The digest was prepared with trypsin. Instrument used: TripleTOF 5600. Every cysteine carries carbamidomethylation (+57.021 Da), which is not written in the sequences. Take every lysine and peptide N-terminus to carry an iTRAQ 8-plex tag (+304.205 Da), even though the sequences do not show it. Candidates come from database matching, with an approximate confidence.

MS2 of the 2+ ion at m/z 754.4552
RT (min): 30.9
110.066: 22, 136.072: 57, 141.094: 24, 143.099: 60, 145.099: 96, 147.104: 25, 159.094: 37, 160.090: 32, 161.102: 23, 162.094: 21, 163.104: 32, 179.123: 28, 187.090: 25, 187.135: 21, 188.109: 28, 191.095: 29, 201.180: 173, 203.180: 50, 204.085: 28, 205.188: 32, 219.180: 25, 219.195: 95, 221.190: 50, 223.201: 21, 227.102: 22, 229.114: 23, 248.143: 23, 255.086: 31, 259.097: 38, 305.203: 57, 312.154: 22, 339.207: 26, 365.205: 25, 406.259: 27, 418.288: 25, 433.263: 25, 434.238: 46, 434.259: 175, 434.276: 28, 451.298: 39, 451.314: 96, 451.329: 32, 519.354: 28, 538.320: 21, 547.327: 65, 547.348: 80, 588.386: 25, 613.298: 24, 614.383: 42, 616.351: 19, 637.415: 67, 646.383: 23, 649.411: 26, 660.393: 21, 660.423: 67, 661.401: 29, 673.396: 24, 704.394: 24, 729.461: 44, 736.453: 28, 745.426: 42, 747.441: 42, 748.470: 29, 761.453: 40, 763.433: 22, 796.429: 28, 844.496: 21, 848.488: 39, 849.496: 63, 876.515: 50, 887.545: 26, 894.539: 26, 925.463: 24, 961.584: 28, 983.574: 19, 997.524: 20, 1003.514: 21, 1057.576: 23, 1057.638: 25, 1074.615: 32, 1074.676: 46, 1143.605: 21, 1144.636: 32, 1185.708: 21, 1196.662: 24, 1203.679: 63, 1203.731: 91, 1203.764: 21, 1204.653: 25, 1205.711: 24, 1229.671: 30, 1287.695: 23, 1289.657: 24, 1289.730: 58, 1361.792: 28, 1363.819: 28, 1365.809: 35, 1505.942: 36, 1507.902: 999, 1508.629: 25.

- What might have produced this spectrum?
  ELLSFYK 99%

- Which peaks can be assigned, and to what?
  451.314 y1 +K, 614.383 y2 +Y, 761.453 y3 +F, 848.488 y4 +S, 961.584 y5 +L, 434.259 b1 +E, 547.348 b2 +L, 660.423 b3 +L, 747.441 b4 +S, 894.539 b5 +F, 1057.576 b6 +Y, 1057.638 y6-NH3, 876.515 b5-H2O, 406.259 a1, 519.354 a2, 1507.902 prec

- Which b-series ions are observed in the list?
  b1, b2, b3, b4, b5 and b6.

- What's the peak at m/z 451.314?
  The signal at m/z 451.314 is annotated y1: the last residue (K), charge 1+.